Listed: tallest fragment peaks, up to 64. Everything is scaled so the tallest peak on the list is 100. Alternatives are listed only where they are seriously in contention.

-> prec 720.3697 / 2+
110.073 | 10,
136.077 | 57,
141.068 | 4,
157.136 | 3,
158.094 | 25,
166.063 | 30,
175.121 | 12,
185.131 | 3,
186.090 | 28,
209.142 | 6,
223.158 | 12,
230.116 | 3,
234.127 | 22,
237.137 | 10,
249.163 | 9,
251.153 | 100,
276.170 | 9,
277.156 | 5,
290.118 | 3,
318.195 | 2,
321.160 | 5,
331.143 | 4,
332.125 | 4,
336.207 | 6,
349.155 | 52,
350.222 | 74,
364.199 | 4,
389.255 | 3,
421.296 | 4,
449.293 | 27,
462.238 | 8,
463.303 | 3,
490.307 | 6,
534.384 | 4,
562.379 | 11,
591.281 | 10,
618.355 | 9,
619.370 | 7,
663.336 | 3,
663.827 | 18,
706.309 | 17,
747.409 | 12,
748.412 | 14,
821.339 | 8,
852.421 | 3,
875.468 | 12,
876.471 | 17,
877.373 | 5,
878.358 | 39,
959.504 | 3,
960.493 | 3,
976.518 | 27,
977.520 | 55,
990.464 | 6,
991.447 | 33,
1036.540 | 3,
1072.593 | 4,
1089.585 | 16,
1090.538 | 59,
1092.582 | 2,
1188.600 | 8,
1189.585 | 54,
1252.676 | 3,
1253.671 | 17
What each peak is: 175.121 -> y1 +R, 462.238 -> y4 +TGE, 591.281 -> y5 +E, 706.309 -> y6 +D, 821.339 -> y7 +N(deam), 878.358 -> y8 +G, 991.447 -> y9 +L, 1189.585 -> y11 +VV, 663.827 -> y12(2+) +H, 251.153 -> b2 +IH, 350.222 -> b3 +V, 449.293 -> b4 +V, 562.379 -> b5 +L, 158.094 -> y1-NH3, 960.493 -> b9-H2O, 223.158 -> a2, 421.296 -> a4, 534.384 -> a5, 209.142 -> int. HV-CO, 237.137 -> int. HV, 336.207 -> int. HVV, 110.073 -> imm(H)
Best hit: IHVVLGN(deam)DETGER (confidence 99%)
Mods: deamidation on N7
Chemical formula: C60H98N18O23
Monoisotopic mass: 1438.7052 Da
Error: +13.6 ppm
Bond coverage: 10 of 12
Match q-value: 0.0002
Organism: Leuconostoc gelidum

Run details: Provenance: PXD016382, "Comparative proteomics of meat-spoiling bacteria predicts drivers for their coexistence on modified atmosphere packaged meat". Sample details: material: bacterial cells; medium: meat simulation medium; time: exponential growth phase. Proteolysis was carried out with trypsin. Measured on Q Exactive HF-X (HCD).